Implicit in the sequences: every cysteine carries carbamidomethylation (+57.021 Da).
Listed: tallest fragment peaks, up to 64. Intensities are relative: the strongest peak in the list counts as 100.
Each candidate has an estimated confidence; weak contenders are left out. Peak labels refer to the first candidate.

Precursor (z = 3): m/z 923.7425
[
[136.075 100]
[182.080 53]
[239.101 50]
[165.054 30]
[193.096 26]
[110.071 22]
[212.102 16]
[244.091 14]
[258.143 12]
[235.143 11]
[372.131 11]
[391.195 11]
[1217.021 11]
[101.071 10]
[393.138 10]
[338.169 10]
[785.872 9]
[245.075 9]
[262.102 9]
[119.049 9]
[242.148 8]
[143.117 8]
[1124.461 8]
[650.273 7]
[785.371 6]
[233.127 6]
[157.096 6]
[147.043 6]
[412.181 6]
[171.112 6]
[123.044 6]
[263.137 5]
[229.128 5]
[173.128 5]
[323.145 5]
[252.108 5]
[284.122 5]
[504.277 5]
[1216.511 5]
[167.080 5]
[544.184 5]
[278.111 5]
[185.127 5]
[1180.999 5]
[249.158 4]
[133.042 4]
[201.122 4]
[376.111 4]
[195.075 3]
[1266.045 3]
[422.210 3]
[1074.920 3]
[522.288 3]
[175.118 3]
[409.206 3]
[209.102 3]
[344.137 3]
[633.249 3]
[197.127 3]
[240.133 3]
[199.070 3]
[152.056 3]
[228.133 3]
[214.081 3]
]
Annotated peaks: y1 = 182.08, y2 = 239.10, y3 = 338.17, y4 = 409.21, y5 = 522.29, b3 = 258.14, b6 = 650.27, b19^2 = 1074.92, b20^2 = 1124.46, b21^2 = 1181.00, b22^2 = 1216.51, b23^2 = 1266.05, y4-H2O = 391.20, b3-H2O = 240.13, b6-NH3 = 633.25, int GI-CO = 143.12, int VG = 157.10, int GI = 171.11, int LA = 185.13, int HA = 209.10, int PN = 212.10, int AVG = 228.13, int YV-CO = 235.14, int DE = 245.08, int NH = 252.11, int YV = 263.14, int YN = 278.11, int NHA = 323.15, int PNC = 372.13, int YND = 393.14, int VNHA = 422.21, int PSDED = 544.18, immonium H = 110.07, immonium C(cam) = 133.04, immonium Y = 136.08, b22^2 13C = 1217.02
Peptide candidates:
* SGIYNDPNCPSDEDYVNHAVLAVGY, probability 90%
Mods: only the fixed ones; Calculated monoisotopic mass: 2768.2024 Da; Precursor mass error: +1.2 ppm; Share of listed intensity explained: 68%; Backbone bonds with an ion: 8 of 24; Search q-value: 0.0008; Protein: Cathepsin L-like cysteine proteinase (Bm-CPL-2, Q8IU32)

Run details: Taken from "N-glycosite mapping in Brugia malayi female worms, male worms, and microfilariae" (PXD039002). The sample derives from Brugia malayi. Experimental condition: material: microfilariae; time: microfilariae; treatment: PNGase F deglycosylation in 18O water; extract: total tryptic peptides (no enrichment). Proteins were digested with trypsin. These are HCD spectra acquired on Q Exactive.